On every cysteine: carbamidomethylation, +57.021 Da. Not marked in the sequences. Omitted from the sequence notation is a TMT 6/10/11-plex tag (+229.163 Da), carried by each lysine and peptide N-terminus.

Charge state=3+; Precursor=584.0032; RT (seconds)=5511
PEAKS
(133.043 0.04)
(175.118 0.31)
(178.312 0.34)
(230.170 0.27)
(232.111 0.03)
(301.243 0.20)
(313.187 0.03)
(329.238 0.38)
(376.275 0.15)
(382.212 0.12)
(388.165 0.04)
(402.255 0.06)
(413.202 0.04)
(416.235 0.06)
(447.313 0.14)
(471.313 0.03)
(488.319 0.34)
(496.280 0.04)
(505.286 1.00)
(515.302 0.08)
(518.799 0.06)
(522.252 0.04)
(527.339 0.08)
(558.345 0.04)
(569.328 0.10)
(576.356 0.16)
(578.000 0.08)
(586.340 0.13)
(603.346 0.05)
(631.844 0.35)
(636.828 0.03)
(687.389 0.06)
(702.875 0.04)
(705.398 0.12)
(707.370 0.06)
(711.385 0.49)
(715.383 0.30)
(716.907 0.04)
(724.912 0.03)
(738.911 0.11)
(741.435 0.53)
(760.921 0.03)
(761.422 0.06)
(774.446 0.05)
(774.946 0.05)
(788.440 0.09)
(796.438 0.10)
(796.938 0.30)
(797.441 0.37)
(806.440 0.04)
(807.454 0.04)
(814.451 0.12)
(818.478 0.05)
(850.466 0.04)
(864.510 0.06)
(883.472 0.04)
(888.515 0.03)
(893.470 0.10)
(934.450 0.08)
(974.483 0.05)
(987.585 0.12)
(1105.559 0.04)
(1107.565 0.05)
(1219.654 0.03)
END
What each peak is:
175.118: y1
230.170: whole tag
301.243: a1
329.238: b1
488.319: y4
527.339: b3
578.000: precursor-H2O(3+)
603.346: y5
702.875: y13-NH3(2+)
711.385: y13(2+)
888.515: y8
987.585: y9
1107.565: y10-NH3
Plausible peptides:
- VPTVDVSVVDLTVR + a sodium ion in place of a proton (+21.982 Da) (site open): 90%
Neutral mass: 1748.988 Da

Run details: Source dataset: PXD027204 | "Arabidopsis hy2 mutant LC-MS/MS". Sample from Arabidopsis thaliana. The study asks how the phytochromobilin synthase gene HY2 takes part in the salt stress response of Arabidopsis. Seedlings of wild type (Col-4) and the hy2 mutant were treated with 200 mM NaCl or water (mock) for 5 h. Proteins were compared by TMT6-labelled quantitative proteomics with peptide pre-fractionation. Sample details: strain: Col-4; material: seedlings; genotype: wild type; medium: half-strength Murashige and Skoog, 1% sucrose, agar; fraction: 5. Digestion: trypsin. Mass spectrometer: Orbitrap Fusion Lumos. Fragmentation method: HCD.